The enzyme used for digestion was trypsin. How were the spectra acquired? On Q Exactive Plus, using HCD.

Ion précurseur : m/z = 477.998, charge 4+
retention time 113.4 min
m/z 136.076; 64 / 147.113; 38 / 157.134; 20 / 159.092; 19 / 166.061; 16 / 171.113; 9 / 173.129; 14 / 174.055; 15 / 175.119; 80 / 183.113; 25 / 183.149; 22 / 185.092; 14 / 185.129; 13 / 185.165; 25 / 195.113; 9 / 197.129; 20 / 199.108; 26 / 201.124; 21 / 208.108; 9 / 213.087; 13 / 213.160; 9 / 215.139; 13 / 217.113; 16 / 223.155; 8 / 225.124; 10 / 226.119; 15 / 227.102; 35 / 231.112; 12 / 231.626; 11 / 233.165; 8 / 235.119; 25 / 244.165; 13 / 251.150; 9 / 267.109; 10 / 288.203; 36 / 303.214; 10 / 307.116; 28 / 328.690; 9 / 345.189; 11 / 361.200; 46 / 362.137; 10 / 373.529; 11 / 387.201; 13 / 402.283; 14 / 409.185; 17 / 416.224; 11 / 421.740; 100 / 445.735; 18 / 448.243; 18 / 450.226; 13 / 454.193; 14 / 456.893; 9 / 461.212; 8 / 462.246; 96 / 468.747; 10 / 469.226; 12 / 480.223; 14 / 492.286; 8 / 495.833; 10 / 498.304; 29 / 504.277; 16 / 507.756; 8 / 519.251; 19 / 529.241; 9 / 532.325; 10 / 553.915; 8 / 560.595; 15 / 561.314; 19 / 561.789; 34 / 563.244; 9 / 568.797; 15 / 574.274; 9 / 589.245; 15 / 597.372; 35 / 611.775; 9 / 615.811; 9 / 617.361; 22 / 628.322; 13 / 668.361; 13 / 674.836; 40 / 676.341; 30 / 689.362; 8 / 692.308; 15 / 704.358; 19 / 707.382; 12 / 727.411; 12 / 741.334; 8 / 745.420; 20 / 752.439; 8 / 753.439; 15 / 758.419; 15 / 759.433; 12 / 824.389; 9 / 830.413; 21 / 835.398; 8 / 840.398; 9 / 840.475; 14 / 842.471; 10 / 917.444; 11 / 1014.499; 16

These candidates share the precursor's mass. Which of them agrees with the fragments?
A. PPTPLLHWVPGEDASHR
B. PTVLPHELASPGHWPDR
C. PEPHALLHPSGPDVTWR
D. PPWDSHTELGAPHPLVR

The answer is C. Series b and y, matched ions: 2 for A, 3 for B, 20 for C and 3 for D.

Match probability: 99%
Assignments: 159.092 imm(W); 175.119 y1; 199.108 a2; 227.102 b2; 231.112 b4^2; 231.626 y3^2; 361.200 y2; 387.201 y6^2; 448.243 b8^2; 450.226 b13^3; 454.193 int(PSGPD); 461.212 b4; 462.246 y3; 507.756 y9^2; 532.325 int(PHALL); 561.314 y4; 568.797 b11^2; 674.836 b13^2; 676.341 y5; 689.362 y12^2; 758.419 b7; 830.413 y7; 917.444 y8; 1014.499 y9